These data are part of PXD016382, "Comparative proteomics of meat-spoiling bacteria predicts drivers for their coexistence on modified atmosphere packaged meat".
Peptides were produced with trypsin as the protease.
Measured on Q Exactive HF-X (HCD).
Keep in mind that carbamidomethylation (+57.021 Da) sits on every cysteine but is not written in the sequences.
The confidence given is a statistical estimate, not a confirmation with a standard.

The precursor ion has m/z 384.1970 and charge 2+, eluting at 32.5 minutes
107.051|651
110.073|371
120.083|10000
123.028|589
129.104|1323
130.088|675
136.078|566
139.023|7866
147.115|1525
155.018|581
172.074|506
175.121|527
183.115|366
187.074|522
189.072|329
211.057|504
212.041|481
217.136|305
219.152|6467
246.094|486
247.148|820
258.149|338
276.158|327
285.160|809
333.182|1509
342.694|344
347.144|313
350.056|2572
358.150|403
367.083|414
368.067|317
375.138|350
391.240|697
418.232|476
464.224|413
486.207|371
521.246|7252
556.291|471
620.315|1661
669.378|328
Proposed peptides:
  FVGMGEK, confident
Molecular formula: C34H54N8O10S
Monoisotopic mass: 766.3684 Da
Protein: Signal recognition particle protein (ffh, A0A1D2K7G6)
Position in protein: 273-279
Precursor neutral mass: 766.379 Da
Annotation: imm. F = 120.08, y1-H2O = 129.10, y1-NH3 = 130.09, y1 = 147.12, internal GE = 187.07, internal GM = 189.07, a2 = 219.15, internal GMG = 246.09, b2 = 247.15, y2-H2O = 258.15, y2 = 276.16, y3 = 333.18, internal GMGE = 375.14, y4 = 464.22, y5 = 521.25, y6 = 620.32